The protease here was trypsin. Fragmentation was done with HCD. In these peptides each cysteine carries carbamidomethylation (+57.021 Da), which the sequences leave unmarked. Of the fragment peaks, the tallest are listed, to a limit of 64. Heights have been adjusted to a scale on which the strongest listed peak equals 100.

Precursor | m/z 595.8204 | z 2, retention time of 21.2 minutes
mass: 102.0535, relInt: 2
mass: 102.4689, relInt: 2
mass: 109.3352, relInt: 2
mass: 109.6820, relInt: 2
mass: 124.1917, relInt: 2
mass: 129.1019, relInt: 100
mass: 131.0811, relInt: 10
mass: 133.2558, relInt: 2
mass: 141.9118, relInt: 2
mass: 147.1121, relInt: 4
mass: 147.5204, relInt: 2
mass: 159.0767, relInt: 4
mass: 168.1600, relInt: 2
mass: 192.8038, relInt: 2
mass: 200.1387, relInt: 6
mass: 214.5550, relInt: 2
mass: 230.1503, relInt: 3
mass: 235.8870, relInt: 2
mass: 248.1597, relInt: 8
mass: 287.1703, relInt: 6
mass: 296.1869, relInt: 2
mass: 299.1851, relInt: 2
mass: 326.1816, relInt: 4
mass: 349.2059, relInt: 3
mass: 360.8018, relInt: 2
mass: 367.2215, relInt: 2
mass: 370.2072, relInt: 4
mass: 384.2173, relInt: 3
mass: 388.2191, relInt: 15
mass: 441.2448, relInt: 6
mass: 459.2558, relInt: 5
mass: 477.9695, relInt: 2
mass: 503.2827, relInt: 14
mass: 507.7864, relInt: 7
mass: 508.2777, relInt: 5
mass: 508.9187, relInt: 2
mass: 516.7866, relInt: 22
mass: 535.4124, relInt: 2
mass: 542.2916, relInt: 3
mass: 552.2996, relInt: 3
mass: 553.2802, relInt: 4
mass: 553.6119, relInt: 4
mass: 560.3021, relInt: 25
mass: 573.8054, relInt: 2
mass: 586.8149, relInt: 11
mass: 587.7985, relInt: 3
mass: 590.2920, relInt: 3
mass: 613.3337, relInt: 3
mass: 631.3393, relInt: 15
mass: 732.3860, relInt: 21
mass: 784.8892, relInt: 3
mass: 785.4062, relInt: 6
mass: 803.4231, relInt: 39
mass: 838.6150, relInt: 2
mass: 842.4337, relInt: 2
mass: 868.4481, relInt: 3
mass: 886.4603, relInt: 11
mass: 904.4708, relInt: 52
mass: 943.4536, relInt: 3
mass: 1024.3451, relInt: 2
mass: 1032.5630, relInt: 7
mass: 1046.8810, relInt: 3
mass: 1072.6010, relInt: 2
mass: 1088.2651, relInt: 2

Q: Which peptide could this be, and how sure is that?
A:
- SAKTATAGPGTTK | very high

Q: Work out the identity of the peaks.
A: y1-H2O at 129.1019, a2 at 131.0811, y1 at 147.1121, b2 at 159.0767, int AK at 200.1387, y2-H2O at 230.1503, y2 at 248.1597, b3 at 287.1703, y3 at 349.2059, b4-H2O at 370.2072, b4 at 388.2191, b5-H2O at 441.2448, b5 at 459.2558, y5 at 503.2827, y11-H2O²⁺ at 507.7864, y11-NH3²⁺ at 508.2777, y11²⁺ at 516.7866, b6-H2O at 542.2916, y12²⁺ at 552.2996, b6 at 560.3021, parent-H2O²⁺ at 586.8149, b7-H2O at 613.3337, b7 at 631.3393, y8 at 732.3860, b9 at 785.4062, y9 at 803.4231, b10 at 842.4337, y10-H2O at 886.4603, y10 at 904.4708, y11 at 1032.5630

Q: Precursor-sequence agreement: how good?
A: The error is -3.4 ppm relative to the theoretical m/z of 595.8224.

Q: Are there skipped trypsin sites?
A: Missed cleavages: 1; C-terminal to K3.

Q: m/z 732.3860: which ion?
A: Peak m/z 732.3860 -> y8: the last 8 residues (TAGPGTTK), charge 1+.

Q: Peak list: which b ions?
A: b2, b3, b4, b5, b6, b7, b9 and b10.